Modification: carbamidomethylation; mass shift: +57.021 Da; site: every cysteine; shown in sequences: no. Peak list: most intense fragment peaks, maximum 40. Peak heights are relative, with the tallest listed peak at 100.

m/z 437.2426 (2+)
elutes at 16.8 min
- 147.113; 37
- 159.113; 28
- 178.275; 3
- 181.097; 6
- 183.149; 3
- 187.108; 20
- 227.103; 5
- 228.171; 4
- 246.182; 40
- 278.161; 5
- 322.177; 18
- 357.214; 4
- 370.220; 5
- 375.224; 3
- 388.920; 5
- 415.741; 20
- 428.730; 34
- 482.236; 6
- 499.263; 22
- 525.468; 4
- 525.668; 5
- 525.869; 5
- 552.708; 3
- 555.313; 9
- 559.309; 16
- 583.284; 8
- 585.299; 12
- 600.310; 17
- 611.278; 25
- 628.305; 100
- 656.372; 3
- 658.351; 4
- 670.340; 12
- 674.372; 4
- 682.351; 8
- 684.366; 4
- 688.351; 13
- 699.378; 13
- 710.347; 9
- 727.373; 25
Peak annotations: y1 +K (147.113), y2 +V (246.182), y3 +E (375.224), y6 +AVE (674.372), b3 +[+43.0058]-RAV (370.220), b4 +E (499.263), b5 +E (628.305), b6 +V (727.373), y2-H2O (228.171), y3-H2O (357.214), b4-NH3 (482.236), b5-NH3 (611.278), b6-NH3 (710.347), a5 (600.310), a6 (699.378), prec-NH3^2 (428.730)
Best match: [+43.0058]-RAVEEVK
How sure: 0.90
Calculated mass: 872.4716 Da
Share of listed intensity explained: 61%
Bond coverage: 5 of 6
Measured neutral mass: 872.471 Da
Stretches of unproven order: A2-V3

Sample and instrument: Species listed for the study: Homo sapiens and Mus musculus. The sample: genotype: JMJD5 wild type. Digest: trypsin. Instrument = Orbitrap Fusion Lumos; fragmentation = HCD.